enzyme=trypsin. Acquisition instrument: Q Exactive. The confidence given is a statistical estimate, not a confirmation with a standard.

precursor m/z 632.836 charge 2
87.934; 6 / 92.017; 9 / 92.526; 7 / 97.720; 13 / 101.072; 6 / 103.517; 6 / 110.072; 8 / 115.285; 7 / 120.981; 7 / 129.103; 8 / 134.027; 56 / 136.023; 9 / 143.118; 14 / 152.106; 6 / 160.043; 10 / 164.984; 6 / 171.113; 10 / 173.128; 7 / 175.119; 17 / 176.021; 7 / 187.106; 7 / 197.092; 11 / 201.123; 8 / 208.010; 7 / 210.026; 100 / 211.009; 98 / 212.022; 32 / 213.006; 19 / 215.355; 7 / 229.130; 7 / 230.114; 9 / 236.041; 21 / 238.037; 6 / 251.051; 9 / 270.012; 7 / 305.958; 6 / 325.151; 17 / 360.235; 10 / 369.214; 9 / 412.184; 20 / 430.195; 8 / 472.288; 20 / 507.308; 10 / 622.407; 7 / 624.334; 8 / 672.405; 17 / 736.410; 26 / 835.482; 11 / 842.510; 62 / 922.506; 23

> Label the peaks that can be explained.
y3 +GRK	360.235
y4 +F	507.308
y6 +QT	736.410
y7 +V	835.482
y8 +S	922.506
b4	430.195
y1-H2O	129.103
b2-H2O	197.092
b3-H2O	325.151
b4-H2O	412.184
a2	187.106
precursor-NH3^2	624.334
immonium Q	101.072

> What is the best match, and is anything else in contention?
[+42.0106]-ATQSVQTFGRK [confident, 99%]